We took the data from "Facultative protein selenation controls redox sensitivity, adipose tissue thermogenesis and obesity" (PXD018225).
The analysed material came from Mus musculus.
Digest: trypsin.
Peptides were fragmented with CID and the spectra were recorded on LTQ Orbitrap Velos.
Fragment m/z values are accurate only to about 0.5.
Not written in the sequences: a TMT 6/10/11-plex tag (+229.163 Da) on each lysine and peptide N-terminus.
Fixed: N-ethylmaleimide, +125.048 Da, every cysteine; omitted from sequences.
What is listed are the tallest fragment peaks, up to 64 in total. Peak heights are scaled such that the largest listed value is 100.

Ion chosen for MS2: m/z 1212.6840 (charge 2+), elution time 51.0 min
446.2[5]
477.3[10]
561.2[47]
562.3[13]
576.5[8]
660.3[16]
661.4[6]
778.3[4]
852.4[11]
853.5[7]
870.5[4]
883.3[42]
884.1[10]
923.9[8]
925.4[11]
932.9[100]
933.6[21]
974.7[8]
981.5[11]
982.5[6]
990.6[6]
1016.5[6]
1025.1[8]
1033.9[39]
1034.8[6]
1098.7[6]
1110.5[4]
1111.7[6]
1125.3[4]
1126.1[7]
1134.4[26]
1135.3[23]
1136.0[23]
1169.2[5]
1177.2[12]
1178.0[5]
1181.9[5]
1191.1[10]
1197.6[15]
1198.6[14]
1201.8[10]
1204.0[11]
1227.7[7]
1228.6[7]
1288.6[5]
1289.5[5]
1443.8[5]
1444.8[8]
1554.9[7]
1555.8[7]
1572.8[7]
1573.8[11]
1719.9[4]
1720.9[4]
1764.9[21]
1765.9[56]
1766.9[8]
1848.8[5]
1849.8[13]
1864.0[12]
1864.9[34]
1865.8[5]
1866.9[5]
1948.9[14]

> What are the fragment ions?
477.3 y2+, 576.5 y3+, 981.5 y6+, 1110.5 y7+, 1197.6 y8+, 1764.9 y11+, 883.3 y11++, 1864.0 y12+, 932.9 y12++, 1033.9 y14++, 446.2 b2+, 561.2 b3+, 660.3 b4+, 870.5 b6+, 1227.7 b7+, 1443.8 b9+, 1572.8 b10+, 1719.9 b11+, 1848.8 b12+, 1555.8 b10-NH3+, 852.4 y5+ or b6-H2O+, 562.3 b3+ M+1, 661.4 b4+ M+1, 982.5 y6+ M+1, 1198.6 y8+ M+1, 1720.9 b11+ M+1

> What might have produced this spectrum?
ESDVPLKSEEFEVTK 0.99